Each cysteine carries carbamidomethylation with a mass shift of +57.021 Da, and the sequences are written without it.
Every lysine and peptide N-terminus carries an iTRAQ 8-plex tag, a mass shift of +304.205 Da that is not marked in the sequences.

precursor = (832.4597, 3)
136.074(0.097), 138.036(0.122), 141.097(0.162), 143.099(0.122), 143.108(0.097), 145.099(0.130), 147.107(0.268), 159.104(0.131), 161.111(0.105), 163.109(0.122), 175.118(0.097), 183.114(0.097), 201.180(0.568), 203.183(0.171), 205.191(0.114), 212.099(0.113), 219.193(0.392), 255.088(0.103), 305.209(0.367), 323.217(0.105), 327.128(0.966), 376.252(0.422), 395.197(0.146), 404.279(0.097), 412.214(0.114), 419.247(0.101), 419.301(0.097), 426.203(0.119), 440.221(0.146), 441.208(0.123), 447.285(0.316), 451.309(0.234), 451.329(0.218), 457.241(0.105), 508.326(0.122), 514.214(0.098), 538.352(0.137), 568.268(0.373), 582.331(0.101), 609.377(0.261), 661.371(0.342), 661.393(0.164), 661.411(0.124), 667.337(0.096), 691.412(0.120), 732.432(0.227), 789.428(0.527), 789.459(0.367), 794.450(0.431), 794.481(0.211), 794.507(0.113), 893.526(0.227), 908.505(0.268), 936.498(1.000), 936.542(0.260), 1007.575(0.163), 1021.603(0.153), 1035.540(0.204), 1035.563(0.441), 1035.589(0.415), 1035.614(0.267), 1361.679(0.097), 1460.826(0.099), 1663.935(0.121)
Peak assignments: 609.377 y3; 794.481 y5; 893.526 y6; 1021.603 y7; 1460.826 y11; 376.252 b1; 447.285 b2; 661.393 b4; 732.432 b5; 789.428 b6; 936.498 b7; 1035.589 b8; 1361.679 b11; 426.203 int VPND
Suggested sequence: AAVDAGFVPNDLQVGQTGK
Confidence in the match: 99%
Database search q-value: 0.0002
Neutral mass: 2494.357 Da
Order not fixed by the main ion series: V3-D4, P9-D11, G15-Q16, T17-K19

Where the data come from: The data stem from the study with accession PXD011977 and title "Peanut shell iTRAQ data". The material is from Arachis hypogaea. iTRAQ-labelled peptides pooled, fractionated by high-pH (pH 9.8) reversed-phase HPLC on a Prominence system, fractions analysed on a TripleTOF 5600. Peptides were produced with trypsin as the protease. The instrument used was TripleTOF 5600.